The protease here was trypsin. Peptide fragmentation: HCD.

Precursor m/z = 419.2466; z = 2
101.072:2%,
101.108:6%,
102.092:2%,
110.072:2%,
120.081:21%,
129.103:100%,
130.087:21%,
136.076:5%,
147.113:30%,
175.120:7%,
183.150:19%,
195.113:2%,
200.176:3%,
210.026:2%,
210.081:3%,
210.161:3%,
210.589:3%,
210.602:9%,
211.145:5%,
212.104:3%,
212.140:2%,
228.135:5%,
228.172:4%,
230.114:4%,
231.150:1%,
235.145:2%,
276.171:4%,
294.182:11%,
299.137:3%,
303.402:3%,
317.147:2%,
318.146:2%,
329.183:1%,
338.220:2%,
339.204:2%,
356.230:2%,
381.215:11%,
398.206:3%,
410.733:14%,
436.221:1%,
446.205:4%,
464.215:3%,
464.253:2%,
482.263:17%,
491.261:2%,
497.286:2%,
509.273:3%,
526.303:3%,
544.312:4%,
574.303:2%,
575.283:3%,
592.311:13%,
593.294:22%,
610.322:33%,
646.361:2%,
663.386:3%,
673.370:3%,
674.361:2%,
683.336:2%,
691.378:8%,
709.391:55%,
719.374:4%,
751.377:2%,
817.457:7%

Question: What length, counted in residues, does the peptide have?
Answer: Residues: 7.

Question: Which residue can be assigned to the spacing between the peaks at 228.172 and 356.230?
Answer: The spacing of 128.058 matches glutamine (Q), whose residue mass is 128.059.

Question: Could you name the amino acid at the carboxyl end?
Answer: The residue is lysine (K).

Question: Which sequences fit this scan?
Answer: KVQTSFK (99%)

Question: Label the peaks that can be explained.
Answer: 147.113 y1+, 294.182 y2+, 381.215 y3+, 482.263 y4+, 610.322 y5+, 709.391 y6+, 228.172 b2+, 356.230 b3+, 544.312 b5+, 691.378 b6+, 129.103 y1-H2O+, 130.087 y1-NH3+, 276.171 y2-H2O+, 464.253 y4-H2O+, 592.311 y5-H2O+, 593.294 y5-NH3+, 210.161 b2-H2O+, 211.145 b2-NH3+, 338.220 b3-H2O+, 339.204 b3-NH3+, 526.303 b5-H2O+, 673.370 b6-H2O+, 101.108 a1+, 200.176 a2+, 663.386 a6+, 410.733 precursor-NH3++, 212.104 QT-H2O internal, 228.135 VQ internal, 230.114 QT internal, 299.137 QTS-H2O internal, 317.147 QTS internal, 329.183 VQT internal, 464.215 QTSF internal, 101.072 imm Q, 120.081 imm F